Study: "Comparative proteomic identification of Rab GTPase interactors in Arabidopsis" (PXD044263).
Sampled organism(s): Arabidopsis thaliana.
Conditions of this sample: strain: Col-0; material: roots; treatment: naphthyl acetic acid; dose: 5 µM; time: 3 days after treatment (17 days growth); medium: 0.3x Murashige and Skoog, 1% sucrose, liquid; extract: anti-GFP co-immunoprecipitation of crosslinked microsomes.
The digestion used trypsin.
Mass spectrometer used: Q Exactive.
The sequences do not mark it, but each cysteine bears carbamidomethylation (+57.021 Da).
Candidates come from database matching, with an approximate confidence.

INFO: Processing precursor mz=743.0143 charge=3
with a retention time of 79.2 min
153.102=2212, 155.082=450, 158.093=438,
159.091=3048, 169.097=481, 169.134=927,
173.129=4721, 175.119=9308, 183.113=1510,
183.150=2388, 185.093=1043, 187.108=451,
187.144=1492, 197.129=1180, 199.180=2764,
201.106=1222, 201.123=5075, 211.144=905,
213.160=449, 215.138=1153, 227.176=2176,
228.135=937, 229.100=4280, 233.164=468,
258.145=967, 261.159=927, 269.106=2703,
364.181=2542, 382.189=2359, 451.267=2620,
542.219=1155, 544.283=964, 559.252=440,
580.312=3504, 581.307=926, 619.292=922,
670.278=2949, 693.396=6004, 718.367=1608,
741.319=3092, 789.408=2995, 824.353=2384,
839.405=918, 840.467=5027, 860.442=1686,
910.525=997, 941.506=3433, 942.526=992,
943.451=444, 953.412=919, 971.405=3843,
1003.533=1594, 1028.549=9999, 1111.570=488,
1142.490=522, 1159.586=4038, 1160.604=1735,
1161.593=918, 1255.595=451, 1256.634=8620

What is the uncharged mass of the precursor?
(m/z − 1.00728) × 3 = 2226.021 Da.

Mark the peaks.
175.119 = y1, 451.267 = y3, 580.312 = y4, 693.396 = y5, 840.467 = y6, 941.506 = y7, 1028.549 = y8, 1159.586 = y9, 1256.634 = y10, 269.106 = b2, 382.189 = b3, 542.219 = b4, 670.278 = b5, 741.319 = b6, 971.405 = b8, 158.093 = y1-NH3, 364.181 = b3-H2O, 824.353 = b7-H2O, 953.412 = b8-H2O, 201.106 = internal PM-CO, 229.100 = internal PM, 233.164 = internal FL-CO, 261.159 = internal FL

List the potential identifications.
HMLCQATEPMSTFLEYIR [99%]

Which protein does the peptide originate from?
V-type proton ATPase subunit d1 (VHA-d1, Q9LJI5), residues 84 to 101; number of other genes with the same peptide: 4.

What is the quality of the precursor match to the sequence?
The calculated m/z equals 743.0163; accordingly, the error equals -2.7 ppm.

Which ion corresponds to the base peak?
The ion y8 accounts for m/z 1028.549: the last 8 residues (STFLEYIR), charge 1+.